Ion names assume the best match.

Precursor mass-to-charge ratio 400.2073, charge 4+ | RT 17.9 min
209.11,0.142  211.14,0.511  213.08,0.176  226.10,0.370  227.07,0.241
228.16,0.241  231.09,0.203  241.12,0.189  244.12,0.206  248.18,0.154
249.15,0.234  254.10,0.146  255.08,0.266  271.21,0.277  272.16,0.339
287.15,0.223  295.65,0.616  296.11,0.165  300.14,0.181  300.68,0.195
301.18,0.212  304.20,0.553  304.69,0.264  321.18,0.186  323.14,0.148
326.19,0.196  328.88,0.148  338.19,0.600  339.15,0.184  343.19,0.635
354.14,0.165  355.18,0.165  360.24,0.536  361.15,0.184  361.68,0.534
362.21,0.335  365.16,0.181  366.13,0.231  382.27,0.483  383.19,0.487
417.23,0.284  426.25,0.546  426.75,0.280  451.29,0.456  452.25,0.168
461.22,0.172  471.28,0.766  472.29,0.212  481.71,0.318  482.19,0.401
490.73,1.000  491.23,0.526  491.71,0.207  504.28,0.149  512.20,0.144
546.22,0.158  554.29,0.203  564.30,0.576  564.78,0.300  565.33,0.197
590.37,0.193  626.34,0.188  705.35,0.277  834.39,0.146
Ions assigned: 338.19 y2 +YR; 451.29 y3 +I; 426.25 y6++ +EDR; 490.73 y7++ +E; 564.30 y8++ +F; 228.16 b2 +AR; 343.19 b3 +D; 471.28 b4 +K; 321.18 y2-NH3; 705.35 y5-NH3; 326.19 b3-NH3; 590.37 y4-NH3 or a5; 452.25 y3 13C; 472.29 b4 13C
Sequences that fit:
  ARDKFEEDRIYR, probability 0.99
Modifications: none
Molecular formula: C69H108N22O22
Share of listed intensity explained: 31%
Source protein: Acetyl-CoA carboxylase 1 (ACACA, Q13085)
Taxon: Homo sapiens
Measured neutral mass: 1596.800 Da

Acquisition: Taxonomy: Homo sapiens. The sample: strain: HEK293A; material: cells; genotype: co-transfected NTD-RRP1B and CTD-PP1g split TurboID; treatment: biotin labeling; time: 4 h biotin labeling; extract: streptavidin affinity purification, on-bead digestion. Proteins were subjected to digestion with trypsin. Instrument: LTQ Orbitrap, HCD. Fragment tolerance: 0.5 m/z.